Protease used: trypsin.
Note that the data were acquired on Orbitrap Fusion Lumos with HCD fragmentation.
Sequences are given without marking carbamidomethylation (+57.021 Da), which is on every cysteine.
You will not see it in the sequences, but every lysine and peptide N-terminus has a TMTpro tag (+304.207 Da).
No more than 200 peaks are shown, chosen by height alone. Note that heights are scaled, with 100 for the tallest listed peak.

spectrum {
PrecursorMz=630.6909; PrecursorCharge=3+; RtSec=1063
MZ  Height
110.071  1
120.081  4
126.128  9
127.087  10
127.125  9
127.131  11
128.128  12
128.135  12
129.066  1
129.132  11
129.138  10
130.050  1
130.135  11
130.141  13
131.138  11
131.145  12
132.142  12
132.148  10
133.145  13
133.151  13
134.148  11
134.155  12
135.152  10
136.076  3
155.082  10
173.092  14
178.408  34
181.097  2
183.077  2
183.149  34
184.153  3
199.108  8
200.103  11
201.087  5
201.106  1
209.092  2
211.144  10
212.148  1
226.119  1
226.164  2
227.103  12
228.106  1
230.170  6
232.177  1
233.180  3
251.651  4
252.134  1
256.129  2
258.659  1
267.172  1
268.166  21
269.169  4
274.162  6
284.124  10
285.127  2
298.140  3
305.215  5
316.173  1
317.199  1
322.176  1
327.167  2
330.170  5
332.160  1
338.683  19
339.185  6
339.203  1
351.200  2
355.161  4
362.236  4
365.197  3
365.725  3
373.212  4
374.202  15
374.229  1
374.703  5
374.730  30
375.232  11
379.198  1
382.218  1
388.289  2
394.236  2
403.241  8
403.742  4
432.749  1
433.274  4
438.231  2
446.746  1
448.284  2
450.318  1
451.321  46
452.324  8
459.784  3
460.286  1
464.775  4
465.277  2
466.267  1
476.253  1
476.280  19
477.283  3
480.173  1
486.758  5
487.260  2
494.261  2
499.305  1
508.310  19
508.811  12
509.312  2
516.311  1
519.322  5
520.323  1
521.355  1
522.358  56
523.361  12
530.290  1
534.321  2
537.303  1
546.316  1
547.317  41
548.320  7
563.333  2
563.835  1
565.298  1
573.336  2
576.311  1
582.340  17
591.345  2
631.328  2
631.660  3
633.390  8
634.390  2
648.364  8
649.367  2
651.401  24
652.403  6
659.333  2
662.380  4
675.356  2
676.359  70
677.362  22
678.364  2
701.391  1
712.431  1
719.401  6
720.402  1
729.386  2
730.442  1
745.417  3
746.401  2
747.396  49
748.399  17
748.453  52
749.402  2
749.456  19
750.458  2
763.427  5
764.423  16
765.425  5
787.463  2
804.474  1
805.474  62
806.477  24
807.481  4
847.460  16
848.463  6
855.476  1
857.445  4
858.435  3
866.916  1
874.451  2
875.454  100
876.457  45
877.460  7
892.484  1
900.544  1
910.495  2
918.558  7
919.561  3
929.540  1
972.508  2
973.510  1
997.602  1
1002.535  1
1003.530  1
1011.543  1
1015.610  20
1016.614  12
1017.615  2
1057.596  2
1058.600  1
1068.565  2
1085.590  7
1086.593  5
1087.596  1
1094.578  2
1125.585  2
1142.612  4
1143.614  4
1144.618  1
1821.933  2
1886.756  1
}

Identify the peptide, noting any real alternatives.
GNAEAQPLGPEAK
Confidence: 99%

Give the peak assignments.
b6 at 875.454 | b4 at 676.359 | y5 at 805.474 | y2 at 522.358 | y4 at 748.453 | b5 at 747.396 | y1 at 451.321 | b6 isotope at 876.457 | b3 at 547.317 | internal PL-CO at 183.149 | y4^2+ at 374.730 | y5 isotope at 806.477 | y3 at 651.401 | b4 isotope at 677.362 | internal PLG at 268.166 | y7 at 1015.610 | y4 isotope at 749.456 | y7^2+ at 508.310 | b2 at 476.280 | b5 isotope at 748.399 | a6 at 847.460 | internal AE-CO at 173.092 | reporter ion at 133.145 | reporter ion at 130.141 | reporter ion at 133.151 | reporter ion at 132.142 | reporter ion at 128.128 | internal PE at 227.103 | y7^2+ isotope at 508.811 | reporter ion at 128.135 | reporter ion at 131.145 | reporter ion at 134.155 | y2 isotope at 523.361 | y7 isotope at 1016.614 | reporter ion at 129.132 | reporter ion at 130.135 | y4^2+ isotope at 375.232 | reporter ion at 131.138 | reporter ion at 127.131 | internal AQ at 200.103 | reporter ion at 134.148 | reporter ion at 132.148 | internal PL at 211.144 | internal GP-CO at 127.087 | reporter ion at 135.152 | internal GPE at 284.124 | reporter ion at 129.138 | internal GP at 155.082 | reporter ion at 127.125 | reporter ion at 126.128 | y1 isotope at 452.324 | internal PE-CO at 199.108 | y3-H2O at 633.390 | y5^2+ at 403.241 | a4 at 648.364 | b3 isotope at 548.320 | y6 at 918.558 | b8 at 1085.590 | b6 2nd isotope at 877.460 | a6 isotope at 848.463 | a5 at 719.401 | y3 isotope at 652.403 | intact tag at 305.215 | internal AE at 201.087 | a3 at 519.322 | b8 isotope at 1086.593 | b9 at 1142.612 | b1 at 362.236 | internal PLG isotope at 269.169 | b6-H2O at 857.445 | internal GPEA at 355.161 | y5 2nd isotope at 807.481 | y5^2+ isotope at 403.742 | b9 isotope at 1143.614 | internal PEA at 298.140 | b6-NH3 at 858.435 | internal PL-CO isotope at 184.153 | b2 isotope at 477.283 | y6 isotope at 919.561 | y4-H2O^2+ at 365.725 | y6^2+ at 459.784 | b4 2nd isotope at 678.364 | internal PLGPE at 494.261 | internal PE-H2O at 209.092 | b5-H2O at 729.386 | internal AE-H2O at 183.077 | y5-H2O^2+ at 394.236 | y4 2nd isotope at 750.458 | y3-H2O isotope at 634.390 | b4-NH3 at 659.333 | a8 at 1057.596 | b5 2nd isotope at 749.402 | b7 at 972.508 | b8-NH3 at 1068.565 | y7 2nd isotope at 1017.615 | y7^2+ 2nd isotope at 509.312 | a2 at 448.284 | a4 isotope at 649.367 | b9-NH3 at 1125.585 | internal GPE isotope at 285.127 | y5-H2O at 787.463 | y1^2+ at 226.164 | y8-H2O^2+ at 563.333 | internal QPL at 339.203 | internal PLGPEA at 565.298 | y8-H2O^2+ isotope at 563.835 | a5 isotope at 720.402 | y7-H2O at 997.602 | y3-H2O^2+ at 317.199 | internal PE isotope at 228.106 | a8 isotope at 1058.600 | y6^2+ isotope at 460.286 | b7 isotope at 973.510 | y4-H2O at 730.442 | internal PL isotope at 212.148 | y7-H2O^2+ at 499.305 | a3 isotope at 520.323 | internal AQ isotope at 201.106 | y6-H2O at 900.544 | b9 2nd isotope at 1144.618 | b3-NH3 at 530.290 | b8 2nd isotope at 1087.596 | internal QP at 226.119

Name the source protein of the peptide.
Glutamate-rich protein 5 (ERICH5, Q6P6B1), residues 145 to 157.

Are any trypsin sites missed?
None.

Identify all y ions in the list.
y1, y2, y3, y4, y5, y6 and y7.